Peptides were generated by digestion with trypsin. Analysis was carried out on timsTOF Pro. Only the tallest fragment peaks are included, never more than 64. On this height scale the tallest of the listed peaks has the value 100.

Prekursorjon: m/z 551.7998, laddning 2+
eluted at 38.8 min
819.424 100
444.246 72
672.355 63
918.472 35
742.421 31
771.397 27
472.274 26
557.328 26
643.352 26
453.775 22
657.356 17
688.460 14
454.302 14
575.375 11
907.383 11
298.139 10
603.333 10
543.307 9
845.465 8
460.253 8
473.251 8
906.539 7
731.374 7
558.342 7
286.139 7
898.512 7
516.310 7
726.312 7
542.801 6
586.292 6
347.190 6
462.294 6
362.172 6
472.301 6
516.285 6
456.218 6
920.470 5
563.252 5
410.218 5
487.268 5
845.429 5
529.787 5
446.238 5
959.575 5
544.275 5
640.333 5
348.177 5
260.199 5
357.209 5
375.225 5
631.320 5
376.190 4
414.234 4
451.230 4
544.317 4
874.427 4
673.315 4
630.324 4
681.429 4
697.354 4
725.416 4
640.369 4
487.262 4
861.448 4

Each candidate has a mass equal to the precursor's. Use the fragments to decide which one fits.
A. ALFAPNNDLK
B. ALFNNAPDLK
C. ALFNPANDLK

Option: B; peptide: ALFNNAPDLK.

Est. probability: 0.99
Assigned peaks: 260.199: y2 +LK, 375.225: y3 +D, 472.274: y4 +P, 543.307: y5 +A, 657.356: y6 +N, 771.397: y7 +N, 918.472: y8 +F, 516.285: y9(2+) +L, 446.238: b4, 631.320: b6 +NA, 357.209: y3-H2O, 640.333: y6-NH3, 451.230: y8-NH3(2+), 542.801: p-H2O(2+)
Likely co-fragmented peptide: GEVFDIPAEK, charge 2, m/z 552.78; its peaks: 286.139: b3, 347.190: y3, 444.246: y4, 557.328: y5, 672.355: y6, 819.424: y7